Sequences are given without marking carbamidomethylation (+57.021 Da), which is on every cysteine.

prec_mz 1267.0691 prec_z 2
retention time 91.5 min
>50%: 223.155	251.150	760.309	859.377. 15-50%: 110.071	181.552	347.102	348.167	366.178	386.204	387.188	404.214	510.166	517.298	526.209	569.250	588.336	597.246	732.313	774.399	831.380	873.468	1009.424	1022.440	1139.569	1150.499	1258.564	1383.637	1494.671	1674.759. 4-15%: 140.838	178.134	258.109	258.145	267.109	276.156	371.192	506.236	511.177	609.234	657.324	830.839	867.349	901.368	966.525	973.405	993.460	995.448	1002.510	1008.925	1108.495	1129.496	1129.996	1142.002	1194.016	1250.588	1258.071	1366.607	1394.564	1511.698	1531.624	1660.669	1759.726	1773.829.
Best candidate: HIDCAYVYQN[Deamidated]EHEVGEAIQEK [good]
Modified residues: deamidation on N10
Theoretical neutral mass: 2532.1227 Da
Mass error: +0.4 ppm
Intensity explained: 90%
Bonds covered: 17 of 20
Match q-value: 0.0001
Protein: Aldo-keto reductase family 1 member B10 (AKR1B10, O60218)
Protein positions: 42-62
Observed mass: 2532.124 Da
Peak identities: 110.071 H immonium, 223.155 a2, 251.150 b2, 258.109 int QE, 258.145 y2-H2O, 267.109 int EH, 276.156 y2, 347.102 int DCA, 348.167 b3-H2O, 366.178 b3, 371.192 int IQE, 386.204 y3-H2O, 387.188 y3-NH3, 404.214 y3, 510.166 int DCAY, 511.177 int N[Deamidated]EHE, 517.298 y4, 526.209 b4, 569.250 a5, 588.336 y5, 597.246 b5, 732.313 a6, 760.309 b6, 774.399 y7, 830.839 b13++, 831.380 a7, 859.377 b7, 873.468 y8, 973.405 b16++, 1002.510 y9, 1008.925 b17++, 1009.424 b17++ isotope, 1022.440 b8, 1129.496 b19++, 1129.996 b19++ isotope, 1139.569 y10, 1142.002 y19++, 1150.499 b9, 1194.016 b20++, 1258.071 parent-H2O++, 1258.564 parent-NH3++, 1366.607 y12-NH3, 1383.637 y12, 1394.564 b11, 1494.671 y13-NH3, 1511.698 y13, 1531.624 b12, 1660.669 b13, 1674.759 y14, 1759.726 b14, 1773.829 y15

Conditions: Species in the dataset: Escherichia coli and Homo sapiens. Experimental condition: strain: A549; material: cells; treatment: no fixation; dose: 1 mM labeling reagent; time: 30 min labeling; medium: Ham's F-12K with 10% FBS. Proteins were proteolysed with trypsin. Spectra from Orbitrap Eclipse, fragmentation method HCD.